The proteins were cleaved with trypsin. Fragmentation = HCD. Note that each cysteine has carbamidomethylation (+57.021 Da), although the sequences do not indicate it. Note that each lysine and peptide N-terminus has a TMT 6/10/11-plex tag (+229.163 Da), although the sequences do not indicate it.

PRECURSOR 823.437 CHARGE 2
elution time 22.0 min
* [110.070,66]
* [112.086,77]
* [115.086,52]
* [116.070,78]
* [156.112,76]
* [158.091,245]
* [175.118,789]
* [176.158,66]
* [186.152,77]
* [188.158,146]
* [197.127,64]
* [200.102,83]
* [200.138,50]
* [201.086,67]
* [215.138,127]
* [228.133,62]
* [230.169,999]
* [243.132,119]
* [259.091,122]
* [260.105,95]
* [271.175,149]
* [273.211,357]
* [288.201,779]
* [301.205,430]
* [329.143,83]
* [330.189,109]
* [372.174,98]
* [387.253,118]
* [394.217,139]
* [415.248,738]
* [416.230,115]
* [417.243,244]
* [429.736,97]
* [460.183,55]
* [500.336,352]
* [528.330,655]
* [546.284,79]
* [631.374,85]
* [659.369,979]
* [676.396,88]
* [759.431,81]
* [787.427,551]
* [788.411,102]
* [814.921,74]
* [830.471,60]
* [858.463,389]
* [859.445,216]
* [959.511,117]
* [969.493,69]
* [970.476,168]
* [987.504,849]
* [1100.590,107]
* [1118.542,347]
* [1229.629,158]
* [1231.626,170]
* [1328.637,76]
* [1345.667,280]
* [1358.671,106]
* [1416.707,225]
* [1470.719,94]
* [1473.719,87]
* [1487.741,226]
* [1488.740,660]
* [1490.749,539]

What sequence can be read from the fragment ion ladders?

Precursor: m/z 823.437; charge: 2+; neutral mass: 1644.859 Da.

y ions: C-terminus first, starting mass water plus a proton (19.018):
y1 175.118: +156.100 = R
y2 288.201: +113.083 = L/I
y3 417.243: +129.042 = E
y4 546.284: +129.041 = E
y6 788.411: +242.127 = a gap, perhaps E + L/I
y7 859.445: +71.034 = A
y9 1118.542: +259.097 = a gap, perhaps C(+57.02) + V, or M + Q
y10 1231.626: +113.084 = L/I
y11 1345.667: +114.041 = N
Beyond the last y ion, up to the whole peptide (MH+): 300.20 = A with the terminal +229.16

Series: b; read from: N-terminus; start: a proton (1.007):
b1 301.205: +300.198 = A with the terminal +229.16
b2 415.248: +114.043 = N
b3 528.330: +113.082 = L/I
b4 659.369: +131.039 = M
b5 787.427: +128.058 = Q
b6 858.463: +71.036 = A
b7 987.504: +129.041 = E
b8 1100.590: +113.086 = L/I
b9 1229.629: +129.039 = E
b10 1358.671: +129.042 = E
Final b -> MH+ less water: 269.19 = a gap, perhaps L/I + R

So the match is ANLMQAEIEELR, and its mass works out to 1644.871 Da. Telling L from I takes more than these masses.

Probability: 99%
Labelled peaks: 230.169: cleaved tag, 659.369: b4, 987.504: b7, 175.118: y1, 288.201: y2, 415.248: b2, 528.330: b3, 787.427: b5, 301.205: b1, 858.463: b6, 273.211: a1, 500.336: a3, 1118.542: y9, 1345.667: y11, 158.091: y1-NH3, 417.243: y3, 859.445: y7, 1231.626: y10, 970.476: b7-NH3, 1229.629: b9, 271.175: y2-NH3, 215.138: int. EI-CO, 259.091: int. EE, 243.132: int. EI, 387.253: a2, 959.511: a7, 1100.590: b8, 1358.671: b10, 788.411: y6, 372.174: int. EIE, 260.105: int. MQ, 631.374: a4, 329.143: int. QAE, 200.102: int. QA, 759.431: a5, 546.284: y4, 112.086: imm(R-NH3), 1328.637: y11-NH3, 814.921: prec-NH3++, 969.493: b7-H2O, 201.086: int. AE, 228.133: int. NL, 830.471: a6, 460.183: int. MQAE, 200.138: int. NL-CO